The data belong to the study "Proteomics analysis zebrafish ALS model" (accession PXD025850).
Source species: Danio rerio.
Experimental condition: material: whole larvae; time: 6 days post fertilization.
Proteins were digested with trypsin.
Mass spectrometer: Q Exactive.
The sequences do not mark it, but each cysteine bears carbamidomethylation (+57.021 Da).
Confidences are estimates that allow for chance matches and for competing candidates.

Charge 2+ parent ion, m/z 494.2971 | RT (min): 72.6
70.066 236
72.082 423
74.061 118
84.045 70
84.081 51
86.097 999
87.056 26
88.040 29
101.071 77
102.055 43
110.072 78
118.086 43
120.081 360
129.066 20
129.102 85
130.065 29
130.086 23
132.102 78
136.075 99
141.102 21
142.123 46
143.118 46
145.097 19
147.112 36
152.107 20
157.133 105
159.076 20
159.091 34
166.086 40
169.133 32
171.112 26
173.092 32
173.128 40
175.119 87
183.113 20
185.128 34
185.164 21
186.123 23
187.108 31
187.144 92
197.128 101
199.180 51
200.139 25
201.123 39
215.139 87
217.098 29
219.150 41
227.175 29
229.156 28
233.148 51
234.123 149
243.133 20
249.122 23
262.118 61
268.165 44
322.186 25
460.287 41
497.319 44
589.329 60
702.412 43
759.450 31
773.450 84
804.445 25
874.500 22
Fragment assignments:
74.061: immonium T
84.045: immonium E-H2O
86.097: immonium L/I
102.055: immonium E
175.119: y1
187.144: a2
197.128: b2-H2O
215.139: b2
268.165: b3-H2O
460.287: y4
589.329: y5
702.412: y6
773.450: y7
874.500: y8
Putative IDs:
1. LTALETALR (prob. 0.99)
Elemental formula: C43H78N12O14
Monoisotopic mass: 986.5760 Da
Precursor error: +3.6 ppm
Matched intensity: 39%
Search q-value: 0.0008
Protein's organism: Danio rerio
Order taken from the database: T6-L8